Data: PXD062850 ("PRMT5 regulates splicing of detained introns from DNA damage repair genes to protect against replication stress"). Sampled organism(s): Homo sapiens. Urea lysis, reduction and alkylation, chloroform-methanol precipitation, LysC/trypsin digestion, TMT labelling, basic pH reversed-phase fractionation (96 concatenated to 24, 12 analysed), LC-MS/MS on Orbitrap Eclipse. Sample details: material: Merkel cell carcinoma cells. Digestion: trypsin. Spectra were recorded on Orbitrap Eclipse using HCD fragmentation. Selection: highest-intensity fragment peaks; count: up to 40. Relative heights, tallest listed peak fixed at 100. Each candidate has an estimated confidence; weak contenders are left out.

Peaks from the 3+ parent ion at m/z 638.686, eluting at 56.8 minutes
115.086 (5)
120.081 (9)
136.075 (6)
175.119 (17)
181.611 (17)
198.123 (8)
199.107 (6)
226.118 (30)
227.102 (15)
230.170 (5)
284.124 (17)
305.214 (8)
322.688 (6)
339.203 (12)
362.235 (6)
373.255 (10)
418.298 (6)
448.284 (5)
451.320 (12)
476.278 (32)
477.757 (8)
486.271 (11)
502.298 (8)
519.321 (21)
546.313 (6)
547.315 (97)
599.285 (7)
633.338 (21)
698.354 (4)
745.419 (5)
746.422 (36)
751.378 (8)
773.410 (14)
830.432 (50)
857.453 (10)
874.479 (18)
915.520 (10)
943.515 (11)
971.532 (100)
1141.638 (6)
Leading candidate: (tmtpro)-GNAPEGLPQLMEVVR (very strong, 99%)
Modified residues: a TMTpro tag on the N-terminus; Molecular formula: C77[13C]7H141N21[15N]2O25S; Monoisotopic mass: 1913.0365 Da; Backbone bonds with an ion: 12 of 14; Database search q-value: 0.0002; Protein's organism: Homo sapiens; Measured neutral mass: 1913.036 Da
Peak annotations:
175.119,y1
198.123,PQ-CO internal
199.107,PE-CO internal
226.118,PQ internal
227.102,PE internal
284.124,PEG internal
305.214,tag ion
339.203,LPQ internal
362.235,b1
373.255,y3
448.284,a2
476.278,b2
477.757,y8-NH3^2
486.271,y8^2
502.298,y4
519.321,a3
547.315,b3
599.285,PQLME internal
633.338,y5
698.354,PQLMEV internal
745.419,a5
746.422,y6
773.410,b5
830.432,b6
857.453,y7-NH3
874.479,y7
915.520,a7
943.515,b7
971.532,y8
1141.638,y10